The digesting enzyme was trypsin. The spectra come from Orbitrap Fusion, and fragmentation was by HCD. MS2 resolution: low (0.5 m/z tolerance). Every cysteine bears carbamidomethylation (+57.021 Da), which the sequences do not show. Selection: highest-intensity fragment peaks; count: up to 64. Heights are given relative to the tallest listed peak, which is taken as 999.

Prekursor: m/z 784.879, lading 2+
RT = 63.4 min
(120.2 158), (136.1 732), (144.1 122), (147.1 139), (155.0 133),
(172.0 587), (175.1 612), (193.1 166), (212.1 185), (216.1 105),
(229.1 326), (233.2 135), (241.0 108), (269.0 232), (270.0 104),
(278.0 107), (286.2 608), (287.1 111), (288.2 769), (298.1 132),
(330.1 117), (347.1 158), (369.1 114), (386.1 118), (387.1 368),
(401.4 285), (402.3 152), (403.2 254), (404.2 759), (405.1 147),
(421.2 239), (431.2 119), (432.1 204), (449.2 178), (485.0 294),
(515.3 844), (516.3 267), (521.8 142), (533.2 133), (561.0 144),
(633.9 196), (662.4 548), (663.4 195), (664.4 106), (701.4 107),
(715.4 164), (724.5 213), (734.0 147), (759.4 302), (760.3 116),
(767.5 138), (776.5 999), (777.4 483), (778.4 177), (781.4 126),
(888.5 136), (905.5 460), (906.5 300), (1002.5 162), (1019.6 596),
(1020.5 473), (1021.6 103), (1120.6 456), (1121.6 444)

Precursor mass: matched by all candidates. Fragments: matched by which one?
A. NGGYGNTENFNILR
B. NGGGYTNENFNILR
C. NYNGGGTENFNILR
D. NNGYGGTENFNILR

Answer: B
Matched b and y ion counts: 13 for A, 15 for B, 12 for C and 13 for D.

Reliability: 99%
Annotated peaks:
ion	m/z
y6	776.5
y4	515.3
y2	288.2
immonium Y	136.1
y1	175.1
b4	286.2
y8	1019.6
b2	172.0
y5	662.4
y6 13C	777.4
y8 13C	1020.5
y7	905.5
y9	1120.6
b3	229.1
y6-NH3	759.4
y7 13C	906.5
y3	401.4
y4 13C	516.3
a5	421.2
b4-NH3	269.0
b5-NH3	432.1
y5 13C	663.4
b3-NH3	212.1
b5	449.2
y8-NH3	1002.5
immonium F	120.2
y9 2+	561.0
b6-NH3	533.2
b2-NH3	155.0
a2	144.1
b5-H2O	431.2
y6-NH3 13C	760.3